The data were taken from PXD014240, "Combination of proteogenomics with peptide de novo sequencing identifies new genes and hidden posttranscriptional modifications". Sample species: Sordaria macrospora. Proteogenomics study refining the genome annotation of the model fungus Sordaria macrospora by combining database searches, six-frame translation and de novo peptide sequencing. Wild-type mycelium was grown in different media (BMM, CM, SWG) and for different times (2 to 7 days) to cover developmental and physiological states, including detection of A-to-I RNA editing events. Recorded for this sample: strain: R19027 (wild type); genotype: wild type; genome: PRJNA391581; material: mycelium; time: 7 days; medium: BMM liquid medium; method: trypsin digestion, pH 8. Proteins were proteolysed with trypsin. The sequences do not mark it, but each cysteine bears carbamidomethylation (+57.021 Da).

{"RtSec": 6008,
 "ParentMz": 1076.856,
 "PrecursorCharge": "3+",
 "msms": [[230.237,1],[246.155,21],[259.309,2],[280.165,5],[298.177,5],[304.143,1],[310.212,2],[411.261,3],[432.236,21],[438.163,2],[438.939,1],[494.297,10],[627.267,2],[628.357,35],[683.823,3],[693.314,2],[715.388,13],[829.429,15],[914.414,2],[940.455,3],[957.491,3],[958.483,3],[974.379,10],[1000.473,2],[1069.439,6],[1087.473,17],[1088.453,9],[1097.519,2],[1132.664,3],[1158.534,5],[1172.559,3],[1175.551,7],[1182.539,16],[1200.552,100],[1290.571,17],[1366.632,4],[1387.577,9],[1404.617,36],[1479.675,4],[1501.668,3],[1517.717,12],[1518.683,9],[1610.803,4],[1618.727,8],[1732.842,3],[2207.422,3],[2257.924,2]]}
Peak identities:
- 246.155: y2+ +AR
- 432.236: y3+ +W
- 628.357: y5+ +PV
- 715.388: y6+ +S
- 829.429: y7+ +N
- 957.491: y8+ +Q
- 1175.551: y9+ +W(+31.99)
- 1290.571: y10+ +D
- 1404.617: y11+ +N
- 1517.717: y12+ +L
- 974.379: b9+
- 1087.473: b10+ +L
- 1200.552: b11+ +L
- 1610.803: b15+
- 940.455: y8-NH3+
- 1158.534: y9-NH3+
- 1069.439: b10-H2O+
- 1182.539: b11-H2O+
- 1366.632: b13-H2O+
- 683.823: b13-H2O++
- 1172.559: a11+
- 280.165: internal-LPS-H2O
- 298.177: internal-LPS
- 411.261: internal-LLPS
Possible identities:
* EASEAFSHDLLPSLLTLNDW(+31.99)QNSPVWAR [90%]
Calculated mass: 3227.5524 Da; Matched intensity: 81%; Bond coverage: 14 of 27; Source protein: Saccharopine dehydrogenase [NAD(+), L-lysine-forming] (SMACR_02849, A0A8S8ZV45); Residues: 440-467; Protein's organism: Sordaria macrospora; Precursor neutral mass: 3227.546 Da; Residues the ladder does not order: E1-D9, P12-L15, P24-V25, A27-R28